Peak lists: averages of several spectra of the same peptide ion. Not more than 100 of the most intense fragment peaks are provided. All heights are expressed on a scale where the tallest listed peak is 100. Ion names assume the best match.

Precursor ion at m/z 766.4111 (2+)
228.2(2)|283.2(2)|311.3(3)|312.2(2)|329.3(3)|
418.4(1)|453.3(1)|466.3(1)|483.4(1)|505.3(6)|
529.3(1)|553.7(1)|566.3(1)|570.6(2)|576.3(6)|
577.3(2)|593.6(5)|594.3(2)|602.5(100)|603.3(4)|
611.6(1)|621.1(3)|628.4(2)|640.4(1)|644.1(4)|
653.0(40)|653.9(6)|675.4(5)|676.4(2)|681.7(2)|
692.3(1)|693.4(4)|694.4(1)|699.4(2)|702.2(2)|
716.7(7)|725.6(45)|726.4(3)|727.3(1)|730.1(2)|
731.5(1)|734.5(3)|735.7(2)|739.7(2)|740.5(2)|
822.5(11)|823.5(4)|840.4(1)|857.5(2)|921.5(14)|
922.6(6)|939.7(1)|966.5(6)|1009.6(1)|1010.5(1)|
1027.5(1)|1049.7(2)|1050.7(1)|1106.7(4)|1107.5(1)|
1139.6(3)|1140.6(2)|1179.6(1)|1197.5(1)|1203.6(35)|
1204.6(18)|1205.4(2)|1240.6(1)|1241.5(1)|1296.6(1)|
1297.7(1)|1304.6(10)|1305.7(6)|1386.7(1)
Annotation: y5 (505.3) | y6 (576.3) | y7 (675.4) | y8 (822.5) | y9 (921.5) | y11 (1106.7) | y12 (1203.6) | y12²⁺ (602.5) | y13 (1304.6) | y13²⁺ (653.0) | b8 (857.5) | b3-H2O (311.3) | b6-NH3 (594.3) | b7-NH3 (693.4) | y6 isotope (577.3) | y7 isotope (676.4) | b7-NH3 isotope (694.4) | y8 isotope (823.5) | y9 isotope (922.6) | y11 isotope (1107.5) | y12 isotope (1204.6) | y13 isotope (1305.7)
Candidate peptides:
- QVTPGQVM[+15.9949]VASTVAK (99%)
Modified residues: oxidation on M8 | Chemical formula: C65H114N18O22S | Calculated mass: 1530.8076 Da | Matched intensity: 65% | Protein match: Enterobactin synthase component F (entF, P11454) | Species: Escherichia coli

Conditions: Origin (species): Escherichia coli. Acquired with CID fragmentation. Fragments were measured at unit resolution, so match them within 0.5 m/z.